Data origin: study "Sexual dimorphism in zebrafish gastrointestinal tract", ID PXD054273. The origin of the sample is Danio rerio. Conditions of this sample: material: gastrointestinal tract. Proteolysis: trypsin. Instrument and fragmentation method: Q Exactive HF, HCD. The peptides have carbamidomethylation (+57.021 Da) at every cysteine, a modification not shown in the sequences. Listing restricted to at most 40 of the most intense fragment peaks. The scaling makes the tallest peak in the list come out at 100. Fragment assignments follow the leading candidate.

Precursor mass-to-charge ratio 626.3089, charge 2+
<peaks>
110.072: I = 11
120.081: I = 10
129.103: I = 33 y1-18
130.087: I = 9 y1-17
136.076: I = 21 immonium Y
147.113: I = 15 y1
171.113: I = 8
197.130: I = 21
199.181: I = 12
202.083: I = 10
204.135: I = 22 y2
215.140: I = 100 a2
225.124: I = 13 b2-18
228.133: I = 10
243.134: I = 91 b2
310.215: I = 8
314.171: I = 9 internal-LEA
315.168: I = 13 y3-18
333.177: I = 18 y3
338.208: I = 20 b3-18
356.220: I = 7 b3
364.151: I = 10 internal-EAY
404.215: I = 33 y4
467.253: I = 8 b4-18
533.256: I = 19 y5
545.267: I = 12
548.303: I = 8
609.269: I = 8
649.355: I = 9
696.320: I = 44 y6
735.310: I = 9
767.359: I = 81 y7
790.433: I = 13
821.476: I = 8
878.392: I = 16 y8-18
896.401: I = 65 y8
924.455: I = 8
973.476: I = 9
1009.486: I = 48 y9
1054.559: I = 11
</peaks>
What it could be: {"ELLEAYEAEGK": "99%"}
Chemical formula: C55H86N12O21 | Theoretical neutral mass: 1250.6030 Da | Explained intensity: 79% | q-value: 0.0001 | Organism: Danio rerio | Observed mass: 1250.603 Da | Residues whose order the peaks leave open: E1-L2